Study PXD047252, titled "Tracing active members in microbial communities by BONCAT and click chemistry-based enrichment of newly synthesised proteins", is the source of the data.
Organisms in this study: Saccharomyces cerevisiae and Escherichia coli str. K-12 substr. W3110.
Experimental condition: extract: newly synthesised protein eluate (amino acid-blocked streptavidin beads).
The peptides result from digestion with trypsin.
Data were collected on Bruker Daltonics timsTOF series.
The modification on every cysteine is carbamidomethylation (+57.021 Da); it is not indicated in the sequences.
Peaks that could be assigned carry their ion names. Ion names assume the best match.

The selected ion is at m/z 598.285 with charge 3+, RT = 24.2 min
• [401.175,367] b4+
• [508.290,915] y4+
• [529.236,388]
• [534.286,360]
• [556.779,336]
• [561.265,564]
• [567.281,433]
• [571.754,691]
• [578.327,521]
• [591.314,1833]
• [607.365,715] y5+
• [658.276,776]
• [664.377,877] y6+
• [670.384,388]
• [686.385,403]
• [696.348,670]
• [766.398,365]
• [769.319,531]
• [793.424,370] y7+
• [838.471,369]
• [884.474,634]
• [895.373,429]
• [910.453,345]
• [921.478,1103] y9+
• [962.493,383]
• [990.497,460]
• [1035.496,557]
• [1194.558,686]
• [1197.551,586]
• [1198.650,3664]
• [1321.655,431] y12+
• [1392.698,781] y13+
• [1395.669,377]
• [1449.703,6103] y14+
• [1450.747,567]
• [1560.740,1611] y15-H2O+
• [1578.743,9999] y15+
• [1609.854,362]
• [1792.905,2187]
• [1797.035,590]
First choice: DVEGAERN(+0.98)GAEGVGLYR
Chance of being right: 90%
Modified residues: deamidation on N8
Chemical formula: C74H117N23O29
Monoisotopic mass: 1791.8388 Da
Share of listed intensity explained: 53%
Bonds covered: 9 of 16
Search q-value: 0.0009
Protein: Phosphoenolpyruvate-protein phosphotransferase (ptsI, P08839)
Location: 280-296
Taxon: Escherichia coli